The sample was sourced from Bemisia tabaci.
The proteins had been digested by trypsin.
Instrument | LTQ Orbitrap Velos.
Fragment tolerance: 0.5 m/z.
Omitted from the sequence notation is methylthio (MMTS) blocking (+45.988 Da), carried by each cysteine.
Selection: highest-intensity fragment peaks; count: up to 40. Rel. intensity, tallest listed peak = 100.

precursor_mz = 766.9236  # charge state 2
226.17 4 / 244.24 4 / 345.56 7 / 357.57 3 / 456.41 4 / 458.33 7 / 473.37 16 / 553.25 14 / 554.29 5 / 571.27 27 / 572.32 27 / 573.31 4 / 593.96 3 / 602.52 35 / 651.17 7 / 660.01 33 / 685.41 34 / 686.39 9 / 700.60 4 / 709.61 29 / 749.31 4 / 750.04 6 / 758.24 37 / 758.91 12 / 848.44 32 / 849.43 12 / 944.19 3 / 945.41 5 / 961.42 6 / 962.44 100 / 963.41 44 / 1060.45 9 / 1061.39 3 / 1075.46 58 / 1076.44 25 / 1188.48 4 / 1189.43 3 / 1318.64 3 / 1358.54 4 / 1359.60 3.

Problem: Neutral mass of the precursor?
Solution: 1531.833 Da, found by subtracting 1.00728 from the m/z and multiplying the difference by 2.

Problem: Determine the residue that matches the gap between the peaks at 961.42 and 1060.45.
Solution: Gap of 99.03 observed, consistent with residue mass 99.07 for valine (V).

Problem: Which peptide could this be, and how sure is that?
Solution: DVDKINYLVQGIR
Chance of being right: 0.99

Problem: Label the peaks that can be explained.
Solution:
- 473.37: y4
- 572.32: y5
- 685.41: y6
- 848.44: y7
- 962.44: y8
- 1075.46: y9
- 602.52: y10^2+
- 1318.64: y11
- 660.01: y11^2+
- 709.61: y12^2+
- 458.33: b4
- 571.27: b5
- 961.42: b8
- 1060.45: b9
- 1188.48: b10
- 1358.54: b12
- 456.41: y4-NH3
- 945.41: y8-NH3
- 700.60: y12-H2O^2+
- 553.25: b5-H2O
- 758.24: precursor-H2O^2+
- 573.31: y5 iso1
- 686.39: y6 iso1
- 849.43: y7 iso1
- 963.41: y8 iso1
- 1061.39: b9 iso1
- 1076.44: y9 iso1
- 1189.43: b10 iso1
- 1359.60: b12 iso1

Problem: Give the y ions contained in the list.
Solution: y4, y5, y6, y7, y8, y9, y10, y11 and y12.

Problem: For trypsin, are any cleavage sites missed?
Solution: Missed after K4; count 1.